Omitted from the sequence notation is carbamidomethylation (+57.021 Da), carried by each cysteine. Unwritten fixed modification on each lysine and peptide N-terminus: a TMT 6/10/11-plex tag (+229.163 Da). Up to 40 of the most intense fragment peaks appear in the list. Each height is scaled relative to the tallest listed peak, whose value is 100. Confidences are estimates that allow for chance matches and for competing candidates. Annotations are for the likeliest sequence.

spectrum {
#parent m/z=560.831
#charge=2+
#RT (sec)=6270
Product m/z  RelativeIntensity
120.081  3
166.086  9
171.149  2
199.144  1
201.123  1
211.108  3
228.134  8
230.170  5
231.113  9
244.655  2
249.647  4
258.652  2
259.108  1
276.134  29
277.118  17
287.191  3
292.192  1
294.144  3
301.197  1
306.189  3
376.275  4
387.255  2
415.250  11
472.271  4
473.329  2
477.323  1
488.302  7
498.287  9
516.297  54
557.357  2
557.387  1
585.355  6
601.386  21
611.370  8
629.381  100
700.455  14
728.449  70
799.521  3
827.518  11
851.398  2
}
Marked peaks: 166.086 y_1 | 294.144 y_2 | 287.191 b_1 | 415.250 b_2 | 516.297 b_3 | 629.381 b_4 | 728.449 b_5 | 827.518 b_6 | 276.134 y_2-H2O | 277.118 y_2-NH3 | 498.287 b_3-H2O | 611.370 b_4-H2O | 387.255 a_2 | 488.302 a_3 | 601.386 a_4 | 700.455 a_5 | 799.521 a_6 | 171.149 int VV-CO | 199.144 int VV | 228.134 int VQ | 120.081 imm(F) | 230.170 whole tag
ID: GQTLVVQF
P(correct): 99%
Alternative assignments: none found
Calculated mass: 1119.6491 Da; Matched intensity: 89%; Bond coverage: 7 of 7; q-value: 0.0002; Protein: Calreticulin (Calr, P14211); Species: Mus musculus; Measured neutral mass: 1119.647 Da; Order not fixed by the main ion series: none

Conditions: The sample was prepared from Mus musculus. Sample details: material: jejunal tissue. The peptides come from proteins digested with trypsin. Data were collected with HCD fragmentation on Orbitrap Fusion Lumos.